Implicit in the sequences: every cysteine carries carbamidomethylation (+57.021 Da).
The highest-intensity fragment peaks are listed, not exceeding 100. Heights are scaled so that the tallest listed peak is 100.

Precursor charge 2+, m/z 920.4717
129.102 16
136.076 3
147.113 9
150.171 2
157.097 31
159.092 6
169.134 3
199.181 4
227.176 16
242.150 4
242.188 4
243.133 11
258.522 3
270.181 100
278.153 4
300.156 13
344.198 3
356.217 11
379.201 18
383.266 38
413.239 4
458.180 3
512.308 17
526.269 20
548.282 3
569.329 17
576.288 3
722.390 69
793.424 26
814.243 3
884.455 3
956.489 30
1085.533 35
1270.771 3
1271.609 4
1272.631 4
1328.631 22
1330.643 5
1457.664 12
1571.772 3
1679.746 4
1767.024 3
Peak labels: 147.113 y1, 278.153 y2, 379.201 y3, 526.269 y4, 722.390 y6, 793.424 y7, 956.489 y8, 1085.533 y9, 1271.609 y10, 1328.631 y11, 1457.664 y12, 157.097 b1, 270.181 b2, 383.266 b3, 512.308 b4, 569.329 b5, 884.455 b7, 129.102 a1, 242.188 a2, 199.181 int(LL-CO), 227.176 int(LL), 243.133 int(LE), 300.156 int(LEG), 344.198 int(PVF), 356.217 int(LLE), 413.239 int(LLEG), 576.288 int(PVFTM), 136.076 Y immonium, 159.092 W immonium
Candidate: (+43.01)-LLLEGWEYAPVFTMK - 90%
Molecular formula: C88H130N18O23S
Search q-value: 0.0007
Species: Nematostella vectensis
Measured neutral mass: 1838.929 Da
Order taken from the database: P10-V11

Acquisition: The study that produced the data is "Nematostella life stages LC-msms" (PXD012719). Sample organism: Nematostella vectensis. The peptides result from digestion with trypsin. The instrument used was Q Exactive. These are deconvoluted peaks, so an ion of higher charge, the precursor included, can appear at its 1+ m/z.